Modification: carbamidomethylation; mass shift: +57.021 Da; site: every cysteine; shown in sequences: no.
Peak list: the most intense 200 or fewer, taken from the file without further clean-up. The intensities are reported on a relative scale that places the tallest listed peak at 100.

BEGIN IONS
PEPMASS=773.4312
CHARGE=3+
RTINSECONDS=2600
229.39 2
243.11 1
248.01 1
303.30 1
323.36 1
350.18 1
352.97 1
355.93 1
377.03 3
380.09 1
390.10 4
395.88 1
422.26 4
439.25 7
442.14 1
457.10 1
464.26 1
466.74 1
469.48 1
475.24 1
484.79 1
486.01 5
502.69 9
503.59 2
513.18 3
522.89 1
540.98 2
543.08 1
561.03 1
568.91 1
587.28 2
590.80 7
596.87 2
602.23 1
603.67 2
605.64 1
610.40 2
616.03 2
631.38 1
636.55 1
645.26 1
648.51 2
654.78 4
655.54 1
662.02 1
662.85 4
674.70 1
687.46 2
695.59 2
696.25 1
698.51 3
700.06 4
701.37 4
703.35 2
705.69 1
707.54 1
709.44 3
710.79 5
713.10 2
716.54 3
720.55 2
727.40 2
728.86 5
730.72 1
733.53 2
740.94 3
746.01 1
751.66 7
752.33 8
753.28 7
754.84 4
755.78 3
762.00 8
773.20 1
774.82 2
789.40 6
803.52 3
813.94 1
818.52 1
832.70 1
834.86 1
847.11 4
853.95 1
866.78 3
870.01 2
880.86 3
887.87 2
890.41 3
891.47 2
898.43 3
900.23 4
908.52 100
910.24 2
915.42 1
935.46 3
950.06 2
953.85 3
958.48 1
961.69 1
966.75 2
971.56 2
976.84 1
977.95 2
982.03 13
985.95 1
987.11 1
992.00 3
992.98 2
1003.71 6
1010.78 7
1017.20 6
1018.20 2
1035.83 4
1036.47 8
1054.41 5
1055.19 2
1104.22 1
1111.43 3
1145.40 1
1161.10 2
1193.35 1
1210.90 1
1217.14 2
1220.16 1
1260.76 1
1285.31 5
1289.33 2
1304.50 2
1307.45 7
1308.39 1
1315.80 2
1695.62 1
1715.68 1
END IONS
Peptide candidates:
1. IGNAM(+15.99)PLANIPVGTVIHNIETK 99%
PTMs: oxidation on M5; Molecular formula: C102H172N28O31S; Calculated monoisotopic mass: 2317.2464 Da; Error: +10.9 ppm; Matched intensity: 32%; Protein: Large ribosomal subunit protein uL2 (rplB, A0A2T5IPC1); Residues: 126-147; Organism: Trichococcus patagoniensis
What each peak is:
789.40 b16^2
803.52 y15^2
898.43 b9
908.52 y17^2
935.46 y8-H2O
971.56 b19^2
982.03 y18^2
1036.47 b20^2 or y9-H2O

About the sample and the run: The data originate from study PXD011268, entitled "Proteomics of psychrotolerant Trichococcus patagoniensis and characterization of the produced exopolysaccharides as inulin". In terms of species, the sample is from Trichococcus patagoniensis. Recorded for this sample: strain: DSM 18806T; material: cells; treatment: growth at 0 °C; extract: French press lysate, in-gel tryptic digest; fraction: gel slice d. The protease here was trypsin. The instrument in this experiment was LTQ Orbitrap; ions were fragmented by CID. Fragments were measured at unit resolution, so match them within 0.5 m/z.